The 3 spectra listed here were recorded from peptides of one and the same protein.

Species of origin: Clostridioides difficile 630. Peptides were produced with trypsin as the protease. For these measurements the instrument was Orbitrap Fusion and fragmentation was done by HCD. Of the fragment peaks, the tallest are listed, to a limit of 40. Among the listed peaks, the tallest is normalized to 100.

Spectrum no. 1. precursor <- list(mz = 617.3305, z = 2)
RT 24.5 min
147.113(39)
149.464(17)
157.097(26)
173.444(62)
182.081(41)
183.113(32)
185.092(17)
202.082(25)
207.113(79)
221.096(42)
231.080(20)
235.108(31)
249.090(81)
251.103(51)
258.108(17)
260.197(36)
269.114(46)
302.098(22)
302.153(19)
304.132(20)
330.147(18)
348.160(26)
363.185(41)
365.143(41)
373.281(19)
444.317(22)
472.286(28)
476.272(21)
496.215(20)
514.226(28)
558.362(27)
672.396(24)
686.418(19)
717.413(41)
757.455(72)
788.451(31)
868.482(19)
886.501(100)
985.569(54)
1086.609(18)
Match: M[Oxidation]TVEAQNALLK
Probability correct: 99%
Peak identities:
147.113	y1
185.092	b2-CH4SO
221.096	a2
231.080	b2-H2O
249.090	b2
260.197	y2
330.147	b3-H2O
348.160	b3
373.281	y3
444.317	y4
558.362	y5
686.418	y6
757.455	y7
868.482	y8-H2O
886.501	y8
985.569	y9
1086.609	y10
Apparently also in the isolation window: AADDAAGLAISEK [z=2] - b3 258.108, y3 363.185, y4 476.272, y7 717.413, y8 788.451

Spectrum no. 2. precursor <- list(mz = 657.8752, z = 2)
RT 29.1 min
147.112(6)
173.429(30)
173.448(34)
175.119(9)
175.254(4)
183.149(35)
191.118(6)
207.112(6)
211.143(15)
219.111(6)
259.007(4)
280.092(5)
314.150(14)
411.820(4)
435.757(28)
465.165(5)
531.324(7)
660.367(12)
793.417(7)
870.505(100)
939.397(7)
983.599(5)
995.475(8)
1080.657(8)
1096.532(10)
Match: FSPIPIEDLKR
Probability correct: 99%
Peak identities:
175.119	y1
183.149	PI-CO internal
207.112	a2
211.143	PI internal
314.150	b3-H2O
435.757	y7++
531.324	y4
660.367	y5
870.505	y7
983.599	y8

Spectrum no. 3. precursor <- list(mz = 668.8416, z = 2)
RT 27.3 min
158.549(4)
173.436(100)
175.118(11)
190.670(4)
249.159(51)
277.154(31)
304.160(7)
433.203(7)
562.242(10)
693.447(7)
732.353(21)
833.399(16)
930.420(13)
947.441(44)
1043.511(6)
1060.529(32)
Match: YLINTGIEEER
Probability correct: 99%
Peak identities:
175.118	y1
249.159	a2
277.154	b2
304.160	y2
433.203	y3
562.242	y4
732.353	y6
833.399	y7
930.420	y8-NH3
947.441	y8
1060.529	y9

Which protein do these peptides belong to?
DNA polymerase III subunit delta' (CD630_35490, Q181E8).

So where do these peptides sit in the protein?
MTVEAQNALLK (103-113), FSPIPIEDLKR (147-157), YLINTGIEEER (158-168).

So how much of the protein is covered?
Coverage: 33 of 311 residues, 11%.